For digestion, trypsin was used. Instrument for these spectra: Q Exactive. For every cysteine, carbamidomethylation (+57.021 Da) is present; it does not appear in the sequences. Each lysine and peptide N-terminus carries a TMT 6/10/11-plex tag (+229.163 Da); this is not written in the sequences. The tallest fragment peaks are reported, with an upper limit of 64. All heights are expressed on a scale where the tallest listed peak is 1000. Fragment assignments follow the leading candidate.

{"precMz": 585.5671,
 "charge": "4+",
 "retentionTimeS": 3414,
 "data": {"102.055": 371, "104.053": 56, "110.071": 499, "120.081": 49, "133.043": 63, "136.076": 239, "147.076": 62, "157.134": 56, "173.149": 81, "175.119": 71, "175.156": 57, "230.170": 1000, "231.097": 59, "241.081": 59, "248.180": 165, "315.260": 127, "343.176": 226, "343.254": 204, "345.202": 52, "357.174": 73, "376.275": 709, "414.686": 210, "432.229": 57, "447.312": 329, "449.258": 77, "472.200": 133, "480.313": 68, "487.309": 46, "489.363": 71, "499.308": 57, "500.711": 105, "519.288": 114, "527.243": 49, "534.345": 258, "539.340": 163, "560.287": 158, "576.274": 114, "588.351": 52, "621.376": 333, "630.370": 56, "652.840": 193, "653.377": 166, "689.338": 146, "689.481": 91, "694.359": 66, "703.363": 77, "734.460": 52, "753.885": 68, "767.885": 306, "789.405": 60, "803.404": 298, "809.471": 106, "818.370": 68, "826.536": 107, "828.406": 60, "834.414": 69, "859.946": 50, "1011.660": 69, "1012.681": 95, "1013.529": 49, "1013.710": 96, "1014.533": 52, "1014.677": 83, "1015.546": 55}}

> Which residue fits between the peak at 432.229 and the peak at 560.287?
A residue mass of 128.059, that of glutamine (Q), matches the observed gap of 128.058.

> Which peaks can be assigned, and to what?
230.170  tag ion
376.275  y(1)
102.055  Imm-E
621.376  y(4)
447.312  y(2)
767.885  b(9)^2
803.404  b(10)^2
534.345  y(3)
652.840  b(7)^2
560.287  b(3)
703.363  b(8)^2
818.370  b(5)
694.359  b(8)-H2O^2
432.229  b(2)
588.351  int EKT
734.460  y(5)
859.946  b(11)^2

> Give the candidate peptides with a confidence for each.
* DSQEEEKTEALSSAK: 0.99